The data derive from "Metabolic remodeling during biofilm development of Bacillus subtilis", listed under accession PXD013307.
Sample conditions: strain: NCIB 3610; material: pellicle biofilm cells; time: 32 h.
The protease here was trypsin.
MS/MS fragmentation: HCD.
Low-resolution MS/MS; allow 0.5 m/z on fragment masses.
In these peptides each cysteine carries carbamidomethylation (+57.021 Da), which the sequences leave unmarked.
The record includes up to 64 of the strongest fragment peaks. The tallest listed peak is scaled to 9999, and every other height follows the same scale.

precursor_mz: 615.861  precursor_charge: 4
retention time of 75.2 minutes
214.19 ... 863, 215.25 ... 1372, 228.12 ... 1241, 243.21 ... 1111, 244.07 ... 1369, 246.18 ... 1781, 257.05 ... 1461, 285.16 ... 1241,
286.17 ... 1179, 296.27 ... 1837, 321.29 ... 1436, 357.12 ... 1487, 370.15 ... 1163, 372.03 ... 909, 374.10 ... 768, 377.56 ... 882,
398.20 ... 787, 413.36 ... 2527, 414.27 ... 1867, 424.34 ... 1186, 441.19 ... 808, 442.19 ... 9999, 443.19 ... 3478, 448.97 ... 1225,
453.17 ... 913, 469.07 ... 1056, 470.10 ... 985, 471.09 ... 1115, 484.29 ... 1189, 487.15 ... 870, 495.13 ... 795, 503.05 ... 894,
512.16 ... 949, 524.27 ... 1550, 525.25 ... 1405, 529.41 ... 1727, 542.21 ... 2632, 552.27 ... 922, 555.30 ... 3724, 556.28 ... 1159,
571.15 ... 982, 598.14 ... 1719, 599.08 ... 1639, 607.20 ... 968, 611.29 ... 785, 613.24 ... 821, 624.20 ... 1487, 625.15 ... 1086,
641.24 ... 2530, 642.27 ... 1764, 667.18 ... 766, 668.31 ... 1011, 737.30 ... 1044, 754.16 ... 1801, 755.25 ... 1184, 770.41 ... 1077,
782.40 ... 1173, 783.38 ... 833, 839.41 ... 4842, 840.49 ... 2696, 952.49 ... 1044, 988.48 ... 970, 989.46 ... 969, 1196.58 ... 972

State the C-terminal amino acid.
Residue: lysine (K).

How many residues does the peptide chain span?
A total of 25 residues.

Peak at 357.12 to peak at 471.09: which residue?
With a residue mass of 114.04, asparagine (N) matches the gap of 113.97.

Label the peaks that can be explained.
y2 +VK: 246.18
y4 +PV: 442.19
y5 +I: 555.30
y6 +I: 668.31
y7 +N: 782.40
y8 +G: 839.41
y9 +L: 952.49
b4: 357.12
b5 +N: 471.09
b6 +A: 542.21
b7 +V: 641.24
y2-H2O: 228.12
b5-H2O: 453.17
b8-NH3: 737.30
a7: 613.24
b7-NH3 or b14-H2O²⁺: 624.20
precursor-H2O⁴⁺: 611.29
y4+i: 443.19
y5+i: 556.28
y8+i: 840.49

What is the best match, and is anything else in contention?
TALANAVIAAAANIDQLGNIIPVVK
Estimated probability: 0.99

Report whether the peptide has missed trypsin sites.
No.

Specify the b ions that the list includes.
b4, b5, b6 and b7.